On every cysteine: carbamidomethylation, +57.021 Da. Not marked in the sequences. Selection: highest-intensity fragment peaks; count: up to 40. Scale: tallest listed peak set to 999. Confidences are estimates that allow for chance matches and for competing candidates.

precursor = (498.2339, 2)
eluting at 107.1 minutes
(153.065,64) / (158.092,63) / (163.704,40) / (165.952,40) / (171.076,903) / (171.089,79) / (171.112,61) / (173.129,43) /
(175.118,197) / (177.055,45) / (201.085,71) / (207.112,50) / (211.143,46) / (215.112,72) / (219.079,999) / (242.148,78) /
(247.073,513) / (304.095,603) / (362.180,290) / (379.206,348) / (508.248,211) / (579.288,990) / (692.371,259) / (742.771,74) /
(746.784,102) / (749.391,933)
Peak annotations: a(2) (219.079), y(5) (579.288), y(7) (749.391), b(3) (304.095), b(2) (247.073), y(3) (379.206), y(3)-NH3 (362.180), y(6) (692.371), y(4) (508.248), y(1) (175.118), GLA internal (242.148), y(2)-NH3 (215.112), AE internal (201.085), y(1)-NH3 (158.092), GL internal (171.112)
Likeliest peptide: DMGLAEFGR (99%)
Mods: none
Explained intensity: 79%
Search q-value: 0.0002
Neutral mass: 994.453 Da

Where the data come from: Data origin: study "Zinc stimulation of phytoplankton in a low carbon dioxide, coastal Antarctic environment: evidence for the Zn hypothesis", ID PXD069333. Recorded for this sample: organism: marine phytoplankton community (marine metagenome); material: seawater particulate biomass on GFF filter; setting: coastal Antarctic surface ocean, shipboard incubation. Protease: trypsin. The measurements were made on Orbitrap Fusion.